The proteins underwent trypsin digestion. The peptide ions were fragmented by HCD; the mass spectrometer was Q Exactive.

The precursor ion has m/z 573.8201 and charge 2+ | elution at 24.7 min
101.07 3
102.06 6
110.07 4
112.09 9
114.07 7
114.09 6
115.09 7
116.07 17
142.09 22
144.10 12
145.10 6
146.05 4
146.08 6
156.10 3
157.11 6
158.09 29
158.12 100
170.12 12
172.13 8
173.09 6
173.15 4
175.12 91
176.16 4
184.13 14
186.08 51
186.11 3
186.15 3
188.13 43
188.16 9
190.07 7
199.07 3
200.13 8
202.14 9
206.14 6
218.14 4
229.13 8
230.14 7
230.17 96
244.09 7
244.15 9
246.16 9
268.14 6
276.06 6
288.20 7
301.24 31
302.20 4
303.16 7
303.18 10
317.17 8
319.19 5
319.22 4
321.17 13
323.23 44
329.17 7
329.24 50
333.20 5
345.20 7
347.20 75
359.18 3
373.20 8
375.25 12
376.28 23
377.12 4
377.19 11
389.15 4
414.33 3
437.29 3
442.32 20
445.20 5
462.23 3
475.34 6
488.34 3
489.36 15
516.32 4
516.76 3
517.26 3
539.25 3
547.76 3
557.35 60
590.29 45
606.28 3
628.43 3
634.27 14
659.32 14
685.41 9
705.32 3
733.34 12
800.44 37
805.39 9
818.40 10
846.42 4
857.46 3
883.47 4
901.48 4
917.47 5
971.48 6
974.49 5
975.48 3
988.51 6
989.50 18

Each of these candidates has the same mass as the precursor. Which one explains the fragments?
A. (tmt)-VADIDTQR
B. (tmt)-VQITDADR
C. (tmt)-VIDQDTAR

Answer: C
Matches among the b and y ions: 4 for A, 3 for B and 13 for C.

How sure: high
Fragment annotation: 175.12 -> y1+, 246.16 -> y2+, 347.20 -> y3+, 462.23 -> y4+, 590.29 -> y5+, 705.32 -> y6+, 818.40 -> y7+, 329.24 -> b1+, 442.32 -> b2+, 557.35 -> b3+, 685.41 -> b4+, 800.44 -> b5+, 901.48 -> b6+, 157.11 -> y1-H2O+, 158.09 -> y1-NH3+, 229.13 -> y2-NH3+, 445.20 -> y4-NH3+, 883.47 -> b6-H2O+, 301.24 -> a1+, 414.33 -> a2+, 101.07 -> Imm-Q, 112.09 -> Imm-R-NH3, 230.17 -> cleaved tag